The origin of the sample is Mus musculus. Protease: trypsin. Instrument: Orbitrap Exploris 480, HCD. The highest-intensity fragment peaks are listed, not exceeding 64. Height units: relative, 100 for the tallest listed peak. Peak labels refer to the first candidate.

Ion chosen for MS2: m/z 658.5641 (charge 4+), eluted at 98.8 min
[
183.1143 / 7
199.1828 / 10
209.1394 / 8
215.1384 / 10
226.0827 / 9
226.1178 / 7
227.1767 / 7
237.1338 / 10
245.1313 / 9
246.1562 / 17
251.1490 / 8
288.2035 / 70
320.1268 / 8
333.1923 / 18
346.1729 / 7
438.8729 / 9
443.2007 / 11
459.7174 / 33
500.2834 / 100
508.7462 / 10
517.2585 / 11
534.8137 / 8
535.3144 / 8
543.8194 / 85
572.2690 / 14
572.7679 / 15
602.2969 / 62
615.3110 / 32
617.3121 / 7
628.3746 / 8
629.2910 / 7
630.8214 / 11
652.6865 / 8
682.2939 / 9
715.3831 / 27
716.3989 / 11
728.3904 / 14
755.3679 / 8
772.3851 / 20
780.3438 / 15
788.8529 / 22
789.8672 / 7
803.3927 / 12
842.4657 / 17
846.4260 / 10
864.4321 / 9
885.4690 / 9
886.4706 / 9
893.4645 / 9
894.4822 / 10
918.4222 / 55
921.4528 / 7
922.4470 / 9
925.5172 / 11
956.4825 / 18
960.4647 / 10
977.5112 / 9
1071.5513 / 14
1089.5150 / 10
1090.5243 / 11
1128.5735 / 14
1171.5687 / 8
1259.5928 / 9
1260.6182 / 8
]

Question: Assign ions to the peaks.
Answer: 209.1394 is a2, 226.1178 is int(PQ), 237.1338 is b2, 288.2035 is y2, 320.1268 is int(GFD), 438.8729 is b12+++, 459.7174 is b8++, 500.2834 is y4, 572.2690 is b10++, 572.7679 is b10++ iso1, 615.3110 is y5, 617.3121 is b6, 629.2910 is b11++, 728.3904 is y6, 780.3438 is b14-NH3++, 788.8529 is b14++, 803.3927 is b7, 918.4222 is b8, 956.4825 is y8

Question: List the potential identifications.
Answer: {"HVSHVGWDPQNGFDVNNLDPDLR": "very strong, 99%"}

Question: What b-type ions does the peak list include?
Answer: b2, b6, b7, b8, b10, b11, b12 and b14.

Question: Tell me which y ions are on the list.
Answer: y2, y4, y5, y6 and y8.

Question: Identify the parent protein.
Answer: Actin nucleation-promoting factor WAS (Was, P70315), residues 248 to 270.

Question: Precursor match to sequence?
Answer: We calculate m/z 658.5638, so the error is +0.4 ppm.